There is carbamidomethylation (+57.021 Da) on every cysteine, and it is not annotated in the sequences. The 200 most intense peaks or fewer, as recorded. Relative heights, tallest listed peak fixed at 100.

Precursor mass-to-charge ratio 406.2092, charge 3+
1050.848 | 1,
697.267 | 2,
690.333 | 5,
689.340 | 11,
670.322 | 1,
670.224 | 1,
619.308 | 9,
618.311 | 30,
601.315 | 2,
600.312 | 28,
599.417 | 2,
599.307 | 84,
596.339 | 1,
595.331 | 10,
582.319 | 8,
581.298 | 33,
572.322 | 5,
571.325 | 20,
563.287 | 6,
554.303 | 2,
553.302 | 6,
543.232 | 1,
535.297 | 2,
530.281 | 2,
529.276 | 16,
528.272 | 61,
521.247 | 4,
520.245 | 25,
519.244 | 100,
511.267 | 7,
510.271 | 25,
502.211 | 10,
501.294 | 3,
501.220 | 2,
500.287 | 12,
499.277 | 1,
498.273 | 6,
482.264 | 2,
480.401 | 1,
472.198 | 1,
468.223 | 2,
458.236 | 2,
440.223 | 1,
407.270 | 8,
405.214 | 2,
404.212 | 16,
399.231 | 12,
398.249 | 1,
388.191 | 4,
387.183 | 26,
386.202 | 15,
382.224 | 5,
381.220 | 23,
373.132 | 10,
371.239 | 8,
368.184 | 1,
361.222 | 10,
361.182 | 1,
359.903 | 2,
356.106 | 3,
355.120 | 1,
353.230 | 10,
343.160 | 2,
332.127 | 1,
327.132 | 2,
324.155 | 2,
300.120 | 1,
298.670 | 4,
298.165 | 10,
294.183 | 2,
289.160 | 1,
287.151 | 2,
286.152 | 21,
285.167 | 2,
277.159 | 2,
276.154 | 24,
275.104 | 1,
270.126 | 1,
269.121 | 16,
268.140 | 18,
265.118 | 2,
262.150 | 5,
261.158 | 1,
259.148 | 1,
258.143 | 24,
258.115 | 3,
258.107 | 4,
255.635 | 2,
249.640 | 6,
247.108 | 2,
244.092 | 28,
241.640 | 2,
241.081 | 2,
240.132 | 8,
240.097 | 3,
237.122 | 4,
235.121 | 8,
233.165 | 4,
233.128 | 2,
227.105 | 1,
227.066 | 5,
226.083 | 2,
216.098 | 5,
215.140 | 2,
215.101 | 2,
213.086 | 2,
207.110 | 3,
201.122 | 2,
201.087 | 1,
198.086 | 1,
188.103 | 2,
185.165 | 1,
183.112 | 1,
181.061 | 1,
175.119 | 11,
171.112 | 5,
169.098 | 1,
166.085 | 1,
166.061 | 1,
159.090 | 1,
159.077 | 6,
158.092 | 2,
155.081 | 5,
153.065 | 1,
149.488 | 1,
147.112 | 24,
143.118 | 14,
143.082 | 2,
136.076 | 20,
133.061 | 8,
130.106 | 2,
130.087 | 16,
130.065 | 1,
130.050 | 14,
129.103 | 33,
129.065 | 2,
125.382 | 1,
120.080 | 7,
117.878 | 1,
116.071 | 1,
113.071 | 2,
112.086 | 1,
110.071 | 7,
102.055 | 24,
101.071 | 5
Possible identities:
1. ERIEAVDQEK | 0.99
PTMs: none; Molecular formula: C50H85N15O20; Calculated mass: 1215.6095 Da; Error: -3.1 ppm; Matched intensity: 70%; Bond coverage: 8 of 9; Observed mass: 1215.606 Da
Matched peaks: 101.071 immonium Q, 102.055 a(1)+, 112.086 immonium R-NH3, 129.103 y(1)-H2O+, 130.065 y(2)-NH3++, 130.087 y(1)-NH3+, 143.118 internal-AV-CO, 147.112 y(1)+, 171.112 internal-AV, 201.087 internal-EA, 215.101 internal-VD, 216.098 internal-DQ-CO, 240.097 internal-QE-H2O, 244.092 internal-DQ, 255.635 b(4)-H2O++, 258.107 internal-QE, 258.143 y(2)-H2O+, 259.148 y(2)-H2O+ iso1, 268.140 b(2)-H2O+, 269.121 b(2)-NH3+, 270.126 b(2)-NH3+ iso1, 276.154 y(2)+, 277.159 y(2)+ iso1, 286.152 b(2)+, 343.160 internal-VDQ, 371.239 a(3)+, 373.132 internal-DQE, 381.220 b(3)-H2O+, 382.224 b(3)-H2O+ iso1, 386.202 y(3)-H2O+, 387.183 y(3)-NH3+, 399.231 b(3)+, 404.212 y(3)+, 405.214 y(3)+ iso1, 472.198 internal-VDQE, 501.220 y(4)-H2O+, 502.211 y(4)-NH3+, 510.271 b(4)-H2O+, 519.244 y(4)+, 520.245 y(4)+ iso1, 521.247 y(4)+ iso2, 528.272 b(4)+, 529.276 b(4)+ iso1, 530.281 b(4)+ iso2, 581.298 b(5)-H2O+, 599.307 b(5)+, 600.312 b(5)+ iso1, 601.315 b(5)+ iso2, 618.311 y(5)+, 619.308 y(5)+ iso1, 689.340 y(6)+

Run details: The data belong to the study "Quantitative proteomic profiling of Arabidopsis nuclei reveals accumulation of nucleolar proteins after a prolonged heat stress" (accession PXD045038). Organism: Arabidopsis thaliana. Sample details: strain: Col-0; material: seedling nuclei; time: 15-day-old seedlings; medium: MS medium with 1% sucrose; extract: nuclear protein extract. Digestion: trypsin. Mass spectrometer: Q Exactive Plus.